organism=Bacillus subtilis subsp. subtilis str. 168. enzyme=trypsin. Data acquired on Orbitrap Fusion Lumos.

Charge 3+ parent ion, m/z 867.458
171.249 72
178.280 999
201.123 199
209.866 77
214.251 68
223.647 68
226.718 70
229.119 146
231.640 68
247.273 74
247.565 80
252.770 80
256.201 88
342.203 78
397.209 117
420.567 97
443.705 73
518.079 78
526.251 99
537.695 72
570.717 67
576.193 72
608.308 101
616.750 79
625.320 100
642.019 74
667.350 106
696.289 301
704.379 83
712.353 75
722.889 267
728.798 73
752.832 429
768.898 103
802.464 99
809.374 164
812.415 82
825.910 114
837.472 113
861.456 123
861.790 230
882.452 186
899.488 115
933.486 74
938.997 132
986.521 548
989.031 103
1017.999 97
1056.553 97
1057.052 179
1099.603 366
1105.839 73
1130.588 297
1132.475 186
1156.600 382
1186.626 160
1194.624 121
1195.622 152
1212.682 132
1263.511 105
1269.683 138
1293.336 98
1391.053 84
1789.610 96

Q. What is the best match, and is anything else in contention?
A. EVIFGIRPEDIHDELIVVESYK
Probability correct: 99%
Next best: none

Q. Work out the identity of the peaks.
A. a_2 201.123; b_2 229.119; b_3 342.203; y_3 397.209; y_4 526.251; y_5 625.320; y_12^2 722.889; b_14^2 825.910; y_7 837.472; precursor-H2O^3 861.456; precursor-NH3^3 861.790; b_15^2 882.452; b_16^2 938.997; y_18^2 1056.553; y_18^2 M+1 1057.052; b_10 1156.600; y_20^2 1186.626; y_10 1194.624; y_10 M+1 1195.622; b_11 1269.683

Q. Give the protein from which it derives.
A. Oligosaccharides import ATP-binding protein MsmX (msmX, P94360), residues 278 to 299.

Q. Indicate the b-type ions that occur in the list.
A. b2, b3, b10, b11, b14, b15 and b16.

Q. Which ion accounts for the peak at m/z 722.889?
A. The ion y_12^2 accounts for m/z 722.889: the last 12 residues (IHDELIVVESYK), charge 2+.

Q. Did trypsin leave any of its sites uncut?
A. No missed sites.